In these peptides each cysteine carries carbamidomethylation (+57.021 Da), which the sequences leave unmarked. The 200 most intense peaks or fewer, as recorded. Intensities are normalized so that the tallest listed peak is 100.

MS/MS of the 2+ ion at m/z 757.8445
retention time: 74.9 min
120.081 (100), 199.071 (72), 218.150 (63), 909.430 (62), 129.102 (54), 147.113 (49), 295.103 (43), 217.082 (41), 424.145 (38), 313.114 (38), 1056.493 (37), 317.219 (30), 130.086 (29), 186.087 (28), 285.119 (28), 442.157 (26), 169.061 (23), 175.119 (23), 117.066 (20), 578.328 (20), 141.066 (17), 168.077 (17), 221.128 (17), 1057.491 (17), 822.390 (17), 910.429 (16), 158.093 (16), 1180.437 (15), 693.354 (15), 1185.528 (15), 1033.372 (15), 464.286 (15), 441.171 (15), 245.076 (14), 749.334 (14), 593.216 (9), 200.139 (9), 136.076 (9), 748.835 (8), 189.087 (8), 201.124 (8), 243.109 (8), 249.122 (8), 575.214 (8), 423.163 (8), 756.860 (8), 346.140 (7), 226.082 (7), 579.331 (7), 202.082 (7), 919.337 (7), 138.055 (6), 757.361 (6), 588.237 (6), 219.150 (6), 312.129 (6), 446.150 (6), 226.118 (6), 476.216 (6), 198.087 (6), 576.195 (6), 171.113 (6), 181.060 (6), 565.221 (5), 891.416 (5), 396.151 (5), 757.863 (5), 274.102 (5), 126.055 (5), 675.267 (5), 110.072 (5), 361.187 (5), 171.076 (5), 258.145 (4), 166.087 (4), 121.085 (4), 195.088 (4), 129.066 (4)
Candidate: QGGSEFSEDNFVAK
ID confidence: near certain, 99%
Competing matches: nothing close
Elemental formula: C65H95N17O25; Calculated monoisotopic mass: 1513.6685 Da; Cleavages seen: 12 of 13; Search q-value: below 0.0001; Measured neutral mass: 1513.674 Da
Fragment assignments: 120.081 immonium F | 121.085 immonium F 13C | 129.102 y1-H2O+ | 130.086 y1-NH3+ | 147.113 y1+ | 158.093 a2+ | 168.077 b2-H2O+ | 169.061 b2-NH3+ | 171.113 VA internal | 186.087 b2+ | 189.087 SE-CO internal | 199.071 SE-H2O internal | 200.139 y2-H2O+ | 201.124 y2-NH3+ | 202.082 GGS internal | 217.082 SE internal | 218.150 y2+ | 226.082 b3-NH3+ | 243.109 b3+ | 245.076 ED internal | 274.102 GSE internal | 312.129 b4-H2O+ | 313.114 b4-NH3+ | 317.219 y3+ | 361.187 NFV internal | 441.171 b5-H2O+ | 442.157 b5-NH3+ | 446.150 SEDN internal | 464.286 y4+ | 476.216 DNFV internal | 578.328 y5+ | 579.331 y5+ 13C | 588.237 b6-H2O+ | 675.267 b7-H2O+ | 693.354 y6+ | 748.835 p-H2O++ | 749.334 p-NH3++ | 822.390 y7+ | 891.416 y8-H2O+ | 909.430 y8+ | 910.429 y8+ 13C | 919.337 b9-H2O+ | 1033.372 b10-H2O+ | 1056.493 y9+ | 1057.491 y9+ 13C | 1180.437 b11-H2O+ | 1185.528 y10+

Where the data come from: Biological source: Glycine max. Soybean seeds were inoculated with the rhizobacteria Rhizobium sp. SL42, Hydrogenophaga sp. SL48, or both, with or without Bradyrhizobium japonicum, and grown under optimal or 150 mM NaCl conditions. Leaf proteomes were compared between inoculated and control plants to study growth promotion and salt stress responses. Recorded for this sample: material: leaf; setting: growth chamber, vermiculite; time: 28 days after planting. enzyme=trypsin. Analysis was carried out on Q Exactive HF.